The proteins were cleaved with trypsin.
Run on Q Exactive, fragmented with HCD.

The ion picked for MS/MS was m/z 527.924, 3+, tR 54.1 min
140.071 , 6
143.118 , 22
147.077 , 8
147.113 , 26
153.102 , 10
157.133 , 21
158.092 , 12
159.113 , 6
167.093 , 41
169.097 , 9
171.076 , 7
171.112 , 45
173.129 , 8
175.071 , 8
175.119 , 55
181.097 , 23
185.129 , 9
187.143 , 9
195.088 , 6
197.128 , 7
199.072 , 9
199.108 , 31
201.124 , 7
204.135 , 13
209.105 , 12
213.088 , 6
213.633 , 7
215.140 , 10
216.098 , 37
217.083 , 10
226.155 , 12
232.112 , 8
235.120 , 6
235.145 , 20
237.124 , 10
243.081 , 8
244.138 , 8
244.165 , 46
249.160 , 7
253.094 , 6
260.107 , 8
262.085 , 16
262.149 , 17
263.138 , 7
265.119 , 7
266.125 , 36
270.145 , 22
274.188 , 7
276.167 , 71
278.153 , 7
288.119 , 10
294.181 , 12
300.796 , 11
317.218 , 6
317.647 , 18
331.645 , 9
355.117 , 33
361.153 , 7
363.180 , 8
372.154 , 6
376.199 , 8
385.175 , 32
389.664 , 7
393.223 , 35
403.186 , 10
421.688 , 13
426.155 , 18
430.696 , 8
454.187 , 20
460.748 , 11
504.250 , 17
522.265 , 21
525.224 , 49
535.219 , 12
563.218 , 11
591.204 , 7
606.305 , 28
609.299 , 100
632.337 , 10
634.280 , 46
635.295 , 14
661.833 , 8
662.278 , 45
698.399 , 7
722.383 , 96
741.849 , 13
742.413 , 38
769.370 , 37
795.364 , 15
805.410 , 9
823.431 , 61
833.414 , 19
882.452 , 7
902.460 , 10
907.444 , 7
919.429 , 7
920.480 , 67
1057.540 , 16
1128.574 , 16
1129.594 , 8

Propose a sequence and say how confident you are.
1. VC(+57.02)H(+57.02)AHPTLSEAFR (prob. 0.90)

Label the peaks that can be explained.
158.092 is y1-NH3; 175.119 is y1; 232.112 is a2; 260.107 is b2; 288.119 is internal SEA; 331.645 is b5^2; 376.199 is y3-NH3; 393.223 is y3; 403.186 is internal H(+57.02)AH; 421.688 is b7-H2O^2; 426.155 is internal C(+57.02)H(+57.02)A; 430.696 is b7^2; 454.187 is b3; 460.748 is y8^2; 504.250 is y4-H2O; 522.265 is y4; 525.224 is b4; 563.218 is internal C(+57.02)H(+57.02)AH; 609.299 is y5; 661.833 is y11^2; 662.278 is b5; 722.383 is y6; 741.849 is y12^2; 805.410 is y7-H2O; 823.431 is y7; 920.480 is y8; 1057.540 is y9; 1128.574 is y10

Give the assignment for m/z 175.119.
The peak at m/z 175.119 is y1: the last residue (R), charge 1+.

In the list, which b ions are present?
b2, b3, b4, b5 and b7.

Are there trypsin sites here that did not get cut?
None.

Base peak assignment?
The peak at m/z 609.299 belongs to y5, i.e. the last 5 residues (SEAFR), charge 1+.